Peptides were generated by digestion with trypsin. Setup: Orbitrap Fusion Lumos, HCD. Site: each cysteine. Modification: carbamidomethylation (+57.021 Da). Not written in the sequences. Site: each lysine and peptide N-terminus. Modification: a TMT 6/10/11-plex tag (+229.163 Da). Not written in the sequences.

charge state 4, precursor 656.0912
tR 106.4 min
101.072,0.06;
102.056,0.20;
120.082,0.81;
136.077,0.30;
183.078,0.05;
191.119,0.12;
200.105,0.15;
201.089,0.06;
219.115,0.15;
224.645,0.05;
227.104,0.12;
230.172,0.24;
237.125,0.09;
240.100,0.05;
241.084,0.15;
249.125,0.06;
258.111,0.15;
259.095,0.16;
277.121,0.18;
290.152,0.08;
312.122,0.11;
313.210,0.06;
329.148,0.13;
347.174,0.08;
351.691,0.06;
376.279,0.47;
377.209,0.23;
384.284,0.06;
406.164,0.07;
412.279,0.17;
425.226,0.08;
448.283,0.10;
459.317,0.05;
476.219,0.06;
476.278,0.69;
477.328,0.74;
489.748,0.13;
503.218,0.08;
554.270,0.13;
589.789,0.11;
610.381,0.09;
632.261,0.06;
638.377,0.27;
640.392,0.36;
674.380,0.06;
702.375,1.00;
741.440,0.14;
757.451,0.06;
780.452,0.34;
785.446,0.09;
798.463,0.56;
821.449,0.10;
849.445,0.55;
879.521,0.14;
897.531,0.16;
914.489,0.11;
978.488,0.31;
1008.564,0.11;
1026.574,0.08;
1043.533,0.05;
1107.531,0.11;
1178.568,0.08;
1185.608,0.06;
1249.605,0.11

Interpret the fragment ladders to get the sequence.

The neutral mass calculated from the precursor m/z 656.0912 and charge 4+ is 2620.336 Da.

y ladder as read from the C-terminus, with water plus a proton (19.018) as the base:
y1 376.279: +357.261 = K(+229.16)
y2 477.328: +101.049 = T
y3 640.392: +163.064 = Y
y4 741.440: +101.048 = T
y5 798.463: +57.023 = G
y6 897.531: +99.068 = V
y7 1026.574: +129.043 = E
Delta mass, final y ion to intact peptide (MH+): 1594.77 = a stretch of undetermined residues

Reading the b ions from the N-terminus, with a proton (1.007) as the start:
b1 377.209: +376.202 = M(+15.99) with the terminal +229.16
b2 476.278: +99.069 = V
b4 702.375: +226.097 = possibly E + P
b5 849.445: +147.070 = F
b6 978.488: +129.043 = E
b7 1107.531: +129.043 = E
b8 1178.568: +71.037 = A
b9 1249.605: +71.037 = A

From b 1249.605, y 1026.574 and the neutral mass: 346.17 = a stretch of undetermined residues

These singly charged ions give only part of the sequence: M(ox)V<226.097>FEEAA<346.17>EVGTYTK.

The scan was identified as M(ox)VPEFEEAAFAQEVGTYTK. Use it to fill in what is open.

226.097: PE, 226.095 by calculation
346.17: FAQ, 346.164 by calculation
The whole peptide comes to 2620.314 Da, against 2620.336 measured.

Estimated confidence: 99%
Assignments:
immonium Q: 101.072
immonium E: 102.056
immonium F: 120.082
immonium Y: 136.077
int(EA-H2O): 183.078
int(AF-CO): 191.119
int(AQ): 200.105
int(EA): 201.089
int(AF): 219.115
int(PE): 227.104
tag ion: 230.172
int(QE-H2O): 240.100
int(EE-H2O): 241.084
int(EF-CO): 249.125
int(QE): 258.111
int(EE): 259.095
int(EF): 277.121
int(AAF): 290.152
int(AQE): 329.148
int(FAQ): 347.174
y1: 376.279
b1: 377.209
int(EFE): 406.164
b2-CH4SO: 412.279
a2: 448.283
y2-H2O: 459.317
int(FAQE): 476.219
b2: 476.278
y2: 477.328
int(PEFE): 503.218
int(PEFEE): 632.261
b4-CH4SO: 638.377
y3: 640.392
a4: 674.380
b4: 702.375
y4: 741.440
y5-H2O: 780.452
b5-CH4SO: 785.446
y5: 798.463
a5: 821.449
b5: 849.445
y6-H2O: 879.521
y6: 897.531
b6-CH4SO: 914.489
b6: 978.488
y7-H2O: 1008.564
y7: 1026.574
b7-CH4SO: 1043.533
b7: 1107.531
b8: 1178.568
b9-CH4SO: 1185.608
b9: 1249.605